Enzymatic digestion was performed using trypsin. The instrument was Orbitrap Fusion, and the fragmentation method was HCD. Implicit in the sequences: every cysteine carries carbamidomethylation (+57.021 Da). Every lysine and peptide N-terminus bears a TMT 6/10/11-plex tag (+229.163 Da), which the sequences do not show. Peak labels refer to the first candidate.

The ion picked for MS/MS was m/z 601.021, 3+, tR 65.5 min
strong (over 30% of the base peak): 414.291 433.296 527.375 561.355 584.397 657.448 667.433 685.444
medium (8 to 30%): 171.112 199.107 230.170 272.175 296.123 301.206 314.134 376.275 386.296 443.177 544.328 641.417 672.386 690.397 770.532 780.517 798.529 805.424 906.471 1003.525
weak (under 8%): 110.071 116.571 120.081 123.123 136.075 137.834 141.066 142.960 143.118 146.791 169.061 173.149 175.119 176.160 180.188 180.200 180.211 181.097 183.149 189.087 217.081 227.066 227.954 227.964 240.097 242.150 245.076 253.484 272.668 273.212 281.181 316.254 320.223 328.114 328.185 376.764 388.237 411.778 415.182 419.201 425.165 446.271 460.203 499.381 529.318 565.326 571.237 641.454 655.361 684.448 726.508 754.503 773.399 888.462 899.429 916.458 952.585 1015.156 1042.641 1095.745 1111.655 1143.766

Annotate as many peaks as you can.
  376.275 y1
  433.296 y2
  561.355 y3
  281.181 y3 2+
  690.397 y4
  805.424 y5
  906.471 y6
  1003.525 y7
  301.206 b1
  414.291 b2
  527.375 b3
  584.397 b4
  685.444 b5
  798.529 b6
  1111.655 b9
  544.328 y3-NH3
  272.668 y3-NH3 2+
  672.386 y4-H2O
  888.462 y6-H2O
  667.433 b5-H2O
  780.517 b6-H2O
  273.212 a1
  386.296 a2
  499.381 a3
  657.448 a5
  770.532 a6
  143.118 int(LG-CO)
  171.112 int(LG)
  181.097 int(PT-H2O)
  189.087 int(TD-CO)
  199.107 int(PT)
  217.081 int(TD)
  227.066 int(DE-H2O)
  245.076 int(DE)
  296.123 int(PTD-H2O)
  314.134 int(PTD)
  443.177 int(PTDE)
  571.237 int(PTDEQ)
  230.170 cleaved tag

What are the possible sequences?
AILGTLPTDEQGK - firm, 99%

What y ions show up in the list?
y1, y2, y3, y4, y5, y6 and y7.

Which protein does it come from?
Proteasome subunit alpha type-1 (Prosalpha6, P12881), residues 194 to 206.

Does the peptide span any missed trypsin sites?
Missed sites: 0.

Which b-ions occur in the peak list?
b1, b2, b3, b4, b5, b6 and b9.